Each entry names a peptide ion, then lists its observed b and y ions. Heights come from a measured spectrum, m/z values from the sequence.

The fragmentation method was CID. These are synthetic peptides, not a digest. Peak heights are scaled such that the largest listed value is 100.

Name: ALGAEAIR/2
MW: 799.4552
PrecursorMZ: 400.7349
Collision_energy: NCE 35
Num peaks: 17
175.119 3 y1
185.128 27 b2
242.150 4 b3
244.645 1 y4(2+)
280.164 1 y5(2+)
288.203 3 y2
308.674 2 y6(2+)
313.187 7 b4
359.240 7 y3
365.216 5 y7(2+)
442.230 3 b5
488.283 15 y4
513.267 2 b6
559.320 5 y5
616.341 100 y6
626.351 2 b7
729.425 1 y7

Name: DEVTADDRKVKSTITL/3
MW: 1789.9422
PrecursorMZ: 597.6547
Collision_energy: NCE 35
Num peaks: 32
233.150 6 y2
245.077 23 b2
344.145 7 b3
346.234 1 y3
381.242 1 y7(2+)
445.193 4 b4
445.289 4 y8(2+)
516.230 11 b5
523.340 20 y9(2+)
534.313 1 y5
565.278 5 b10(2+)
580.854 14 y10(2+)
629.325 2 b11(2+)
631.257 2 b6
638.367 7 y11(2+)
662.408 2 y6
673.886 20 y12(2+)
724.409 100 y13(2+)
746.284 3 b7
761.477 2 y7
773.944 89 y14(2+)
779.907 39 b14(2+)
830.431 40 b15(2+)
838.465 1 y15(2+)
889.572 1 y8
902.385 1 b8
1030.480 1 b9
1045.673 1 y9
1129.548 1 b10
1160.700 1 y10
1257.643 1 b11
1344.675 1 b12

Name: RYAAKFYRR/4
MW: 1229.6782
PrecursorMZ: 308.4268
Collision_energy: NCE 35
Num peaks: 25
111.078 1 y2(3+)
160.589 2 b2(2+)
165.433 1 y3(3+)
166.114 2 y2(2+)
175.119 37 y1
196.108 3 b3(2+)
247.645 15 y3(2+)
257.154 10 y5(3+)
280.833 28 y6(3+)
295.674 9 b5(2+)
300.829 10 b7(3+)
320.172 38 b2
321.180 100 y4(2+)
331.220 3 y2
352.863 27 b8(3+)
358.866 24 y8(3+)
385.227 88 y5(2+)
391.209 61 b3
420.746 69 y6(2+)
456.264 10 y7(2+)
462.246 28 b4
494.283 1 y3
537.796 14 y8(2+)
590.341 2 b5
641.352 1 y4

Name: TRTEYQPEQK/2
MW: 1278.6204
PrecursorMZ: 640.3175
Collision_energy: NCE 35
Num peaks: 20
258.156 15 b2
275.171 9 y2
315.166 1 y5(2+)
359.204 1 b3
390.188 1 b6(2+)
404.214 1 y3
461.219 1 y7(2+)
488.246 11 b4
501.267 50 y4
503.235 5 b8(2+)
589.794 4 y9(2+)
629.325 4 y5
651.310 7 b5
779.368 100 b6
792.389 10 y6
876.421 3 b7
921.431 2 y7
1005.464 56 b8
1022.479 11 y8
1133.522 21 b9

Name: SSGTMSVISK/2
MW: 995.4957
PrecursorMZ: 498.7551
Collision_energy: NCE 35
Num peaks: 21
147.113 6 y1
175.071 20 b2
232.093 3 b3
234.145 20 y2
267.168 1 y5(2+)
333.140 19 b4
347.229 14 y3
383.212 1 y7(2+)
411.723 8 y8(2+)
446.297 26 y4
455.239 7 y9(2+)
464.181 13 b5
533.329 37 y5
551.213 3 b6
650.281 6 b7
664.370 51 y6
763.365 13 b8
765.417 16 y7
822.439 100 y8
850.398 5 b9
909.471 1 y9

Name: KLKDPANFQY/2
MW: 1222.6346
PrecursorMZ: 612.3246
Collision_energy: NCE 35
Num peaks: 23
182.081 1 y1
242.186 6 b2
310.140 7 y2
327.203 1 b6(2+)
370.281 10 b3
384.224 1 b7(2+)
457.208 11 y3
457.758 11 b8(2+)
485.308 38 b4
491.735 1 y8(2+)
521.788 100 b9(2+)
548.277 1 y9(2+)
571.251 2 y4
582.361 2 b5
642.288 1 y5
653.398 7 b6
739.341 65 y6
767.441 17 b7
854.368 11 y7
914.509 25 b8
982.463 10 y8
1042.568 5 b9
1095.547 11 y9

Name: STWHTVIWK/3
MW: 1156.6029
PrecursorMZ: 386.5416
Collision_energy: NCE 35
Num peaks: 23
147.113 1 y1
167.100 1 y2(2+)
189.087 19 b2
223.642 1 y3(2+)
256.616 1 b4(2+)
273.176 1 y4(2+)
307.140 1 b5(2+)
323.700 4 y5(2+)
333.192 2 y2
356.674 3 b6(2+)
392.229 1 y6(2+)
413.216 1 b7(2+)
446.276 9 y3
485.269 100 y7(2+)
506.256 1 b8(2+)
512.225 1 b4
535.793 9 y8(2+)
545.345 1 y4
613.273 1 b5
646.392 2 y5
712.341 1 b6
783.451 1 y6
825.425 1 b7

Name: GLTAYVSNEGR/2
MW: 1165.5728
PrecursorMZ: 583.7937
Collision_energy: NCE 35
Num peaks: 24
171.113 1 b2
175.119 5 y1
232.140 13 y2
272.160 6 b3
331.167 2 y6(2+)
343.198 11 b4
361.183 26 y3
412.698 6 y7(2+)
448.217 8 y8(2+)
475.226 40 y4
498.741 50 y9(2+)
506.261 28 b5
555.283 42 y10(2+)
562.258 100 y5
605.329 36 b6
661.326 55 y6
692.361 28 b7
806.404 14 b8
824.390 52 y7
895.427 17 y8
935.447 18 b9
992.468 6 b10
996.474 11 y9
1109.559 1 y10

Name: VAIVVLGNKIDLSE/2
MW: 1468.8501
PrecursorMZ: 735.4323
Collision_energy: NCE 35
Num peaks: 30
235.092 37 y2
284.197 9 b3
348.177 10 y3
383.265 22 b4
438.227 1 y8(2+)
447.792 1 b9(2+)
463.203 17 y4
482.334 35 b5
504.334 3 b10(2+)
544.303 1 y10(2+)
561.848 36 b11(2+)
576.288 13 y5
595.418 61 b6
618.390 52 b12(2+)
650.380 2 y12(2+)
652.439 32 b7
661.906 94 b13(2+)
704.383 6 y6
766.482 4 b8
818.425 24 y7
875.447 100 y8
894.577 17 b9
988.531 30 y9
1007.661 62 b10
1087.599 16 y10
1122.688 58 b11
1186.668 4 y11
1235.772 97 b12
1299.752 1 y12
1322.804 5 b13

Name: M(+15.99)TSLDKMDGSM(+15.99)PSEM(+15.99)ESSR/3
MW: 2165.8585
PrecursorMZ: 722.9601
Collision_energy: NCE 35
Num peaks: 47
249.090 5 b2
262.151 1 y2
313.134 1 y5(2+)
336.122 1 b3
349.183 3 y3
377.655 1 y6(2+)
412.188 1 b7(2+)
421.171 1 y7(2+)
449.206 2 b4
469.698 76 y8(2+)
469.702 76 b8(2+)
478.226 4 y4
498.212 1 b9(2+)
541.728 5 b10(2+)
543.216 18 y9(2+)
564.233 3 b5
586.732 3 y10(2+)
615.242 32 y11(2+)
615.246 32 b11(2+)
625.261 10 y5
663.772 5 b12(2+)
672.756 6 y12(2+)
692.328 9 b6
707.288 9 b13(2+)
738.276 2 y13(2+)
754.304 8 y6
771.810 3 b14(2+)
802.323 7 y14(2+)
823.369 5 b7
841.336 8 y7
845.327 2 b15(2+)
859.837 13 y15(2+)
909.849 4 b16(2+)
916.379 20 y16(2+)
938.388 100 y8
938.396 100 b8
959.895 41 y17(2+)
995.417 2 b9
996.881 2 b18(2+)
1082.449 5 b10
1085.424 2 y9
1172.456 1 y10
1229.477 20 y11
1229.485 20 b11
1344.504 1 y12
1542.612 1 b14
1718.667 1 y15

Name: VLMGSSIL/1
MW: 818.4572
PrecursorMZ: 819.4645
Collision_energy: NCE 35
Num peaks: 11
245.186 1 y2
332.218 1 y3
344.200 1 b3
401.222 2 b4
419.250 2 y4
476.271 14 y5
488.254 7 b5
575.286 23 b6
607.312 39 y6
688.370 100 b7
720.396 1 y7

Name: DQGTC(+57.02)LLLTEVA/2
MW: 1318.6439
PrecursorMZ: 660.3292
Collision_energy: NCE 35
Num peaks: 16
189.123 5 y2
244.093 7 b2
301.114 1 b3
318.166 9 y3
402.162 2 b4
419.214 41 y4
532.298 73 y5
562.193 5 b5
645.382 34 y6
675.277 6 b6
788.361 48 b7
901.445 100 b8
918.496 3 y8
1002.492 28 b9
1076.566 13 y10
1131.535 71 b10